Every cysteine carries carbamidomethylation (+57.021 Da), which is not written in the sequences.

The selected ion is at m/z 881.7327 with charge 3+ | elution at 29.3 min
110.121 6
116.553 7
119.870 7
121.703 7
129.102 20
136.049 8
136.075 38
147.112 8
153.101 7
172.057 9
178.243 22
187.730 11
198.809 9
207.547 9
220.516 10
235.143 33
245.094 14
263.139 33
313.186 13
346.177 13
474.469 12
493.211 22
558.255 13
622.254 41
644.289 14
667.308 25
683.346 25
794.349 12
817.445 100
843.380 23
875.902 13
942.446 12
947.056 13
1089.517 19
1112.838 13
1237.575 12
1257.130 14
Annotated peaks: y1 = 147.112, y6 = 683.346, y7 = 843.380, y8 = 942.446, y9 = 1089.517, b2 = 263.139, b6 = 667.308, y1-H2O = 129.102, a2 = 235.143, internal PSK = 313.186, internal VVM[Oxidation] = 346.177, internal TPM[Oxidation]F = 493.211, internal PSKDDT = 644.289, Imm-Y = 136.075
Likeliest peptide: YVVM[Oxidation]SAPSKDDTPM[Oxidation]FVCGVNHEK
Confidence in the match: fairly confident
Molecular formula: C113H175N29O38S3 | Theoretical neutral mass: 2642.1815 Da | Matched intensity: 45% | Cleavages seen: 7 of 22 | Precursor neutral mass: 2642.176 Da | Residues the ladder does not order: Y1-V2, V3-A6, P7-M14, G18-E22

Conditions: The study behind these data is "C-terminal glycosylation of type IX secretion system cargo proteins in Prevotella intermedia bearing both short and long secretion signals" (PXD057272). The sample derives from Prevotella intermedia ATCC 25611 = DSM 20706. The digestion used trypsin. These spectra were measured on Orbitrap Fusion Lumos.